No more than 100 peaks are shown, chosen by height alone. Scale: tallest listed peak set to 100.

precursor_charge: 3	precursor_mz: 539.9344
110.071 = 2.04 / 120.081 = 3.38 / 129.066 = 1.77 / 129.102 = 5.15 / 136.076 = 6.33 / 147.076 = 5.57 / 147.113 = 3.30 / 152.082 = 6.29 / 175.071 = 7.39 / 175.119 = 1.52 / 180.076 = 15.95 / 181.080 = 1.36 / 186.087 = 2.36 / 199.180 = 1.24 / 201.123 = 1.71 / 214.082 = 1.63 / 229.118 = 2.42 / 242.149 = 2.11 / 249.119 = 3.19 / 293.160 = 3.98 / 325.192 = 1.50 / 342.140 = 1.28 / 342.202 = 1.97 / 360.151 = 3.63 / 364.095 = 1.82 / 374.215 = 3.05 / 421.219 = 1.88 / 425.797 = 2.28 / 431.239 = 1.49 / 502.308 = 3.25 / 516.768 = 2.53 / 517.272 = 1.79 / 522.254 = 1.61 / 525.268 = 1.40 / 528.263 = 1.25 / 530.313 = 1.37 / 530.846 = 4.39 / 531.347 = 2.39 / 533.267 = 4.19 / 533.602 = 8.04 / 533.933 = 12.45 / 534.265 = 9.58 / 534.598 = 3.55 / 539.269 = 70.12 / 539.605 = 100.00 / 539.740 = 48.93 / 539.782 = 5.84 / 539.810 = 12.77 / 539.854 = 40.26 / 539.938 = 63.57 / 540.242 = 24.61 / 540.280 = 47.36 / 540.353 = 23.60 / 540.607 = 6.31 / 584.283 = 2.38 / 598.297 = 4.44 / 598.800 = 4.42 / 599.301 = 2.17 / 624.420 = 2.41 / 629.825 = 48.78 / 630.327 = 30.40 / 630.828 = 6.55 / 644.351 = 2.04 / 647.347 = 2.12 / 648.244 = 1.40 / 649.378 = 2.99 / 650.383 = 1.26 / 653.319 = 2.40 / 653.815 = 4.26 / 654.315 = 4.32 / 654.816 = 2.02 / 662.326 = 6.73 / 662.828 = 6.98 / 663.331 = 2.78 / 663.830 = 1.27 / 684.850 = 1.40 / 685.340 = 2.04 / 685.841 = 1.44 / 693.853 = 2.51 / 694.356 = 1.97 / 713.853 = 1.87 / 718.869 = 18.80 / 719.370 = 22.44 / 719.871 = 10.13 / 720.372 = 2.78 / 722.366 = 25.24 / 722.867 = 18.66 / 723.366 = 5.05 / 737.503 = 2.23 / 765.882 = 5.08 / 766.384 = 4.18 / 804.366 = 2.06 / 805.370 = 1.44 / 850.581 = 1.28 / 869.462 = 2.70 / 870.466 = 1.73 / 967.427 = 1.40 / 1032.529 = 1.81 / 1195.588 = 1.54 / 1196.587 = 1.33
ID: SSGQPEEELNRLMK [0.90]
Modifications: none | Chemical formula: C66H112N20O25S | Error: -0.9 ppm | Share of listed intensity explained: 31% | Backbone bonds with an ion: 5 of 13 | Measured neutral mass: 1616.781 Da | Order taken from the database: P5-M13
Ion assignments: 539.938 = parent 3+ | 629.825 = y10 2+ | 630.327 = y10 2+ M+1 | 722.366 = y12 2+ | 722.867 = y12 2+ M+1 | 533.933 = parent-H2O 3+ | 534.265 = parent-H2O 3+ M+1 | 175.071 = b2 | 630.828 = y10 2+ M+2 | 147.076 = a2 | 129.102 = y1-H2O | 765.882 = y13 2+ | 723.366 = y12 2+ M+2 | 766.384 = y13 2+ M+1 | 360.151 = b4 | 534.598 = parent-H2O 3+ M+2 | 147.113 = y1 | 693.853 = y11 2+ | 685.340 = y11-NH3 2+ | 644.351 = y5-NH3 | 694.356 = y11 2+ M+1 | 713.853 = y12-NH3 2+ | 214.082 = b3-H2O | 685.841 = y11-NH3 2+ M+1 | 684.850 = y11-H2O 2+ | 530.313 = y4-NH3 | 342.140 = b4-H2O

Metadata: The sample: run type: standard. Fragmentation | HCD. Material: synthetic peptides.